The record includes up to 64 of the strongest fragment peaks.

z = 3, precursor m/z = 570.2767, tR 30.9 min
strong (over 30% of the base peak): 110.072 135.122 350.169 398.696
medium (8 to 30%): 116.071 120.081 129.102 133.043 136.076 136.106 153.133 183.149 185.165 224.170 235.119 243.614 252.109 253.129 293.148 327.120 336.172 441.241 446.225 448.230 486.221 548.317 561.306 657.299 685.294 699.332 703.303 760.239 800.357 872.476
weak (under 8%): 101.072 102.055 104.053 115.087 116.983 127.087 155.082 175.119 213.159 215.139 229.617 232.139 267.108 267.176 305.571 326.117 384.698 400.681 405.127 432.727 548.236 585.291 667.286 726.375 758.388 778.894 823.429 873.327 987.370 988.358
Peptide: HNPHVNPLPTGYEHP, probability 99%
Precursor error: -2.0 ppm
Share of listed intensity explained: 54%
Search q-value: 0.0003
Measured neutral mass: 1707.808 Da
Cleavage: one end was not made by the enzyme
Residues the ladder does not order: H1-N2, P3-H4, T10-E13
Fragment matches: 102.055: E immonium, 110.072: H immonium, 116.071: y1, 136.076: Y immonium, 235.119: y2-H2O, 243.614: b4(2+), 252.109: b2, 253.129: y2, 267.108: internal EH, 293.148: b5(2+), 350.169: b6(2+), 398.696: b7(2+), 400.681: y7(2+), 448.230: internal NPHV, 486.221: b4, 548.236: internal PTGYE, 585.291: b5, 685.294: y6-H2O, 699.332: b6, 703.303: y6, 800.357: y7

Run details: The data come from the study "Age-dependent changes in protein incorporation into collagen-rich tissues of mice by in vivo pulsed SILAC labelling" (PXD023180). Organism: Mus musculus. Sample details: treatment: pulsed SILAC heavy lysine diet. Digestion of the proteins employed trypsin. Note that fragmentation was by HCD.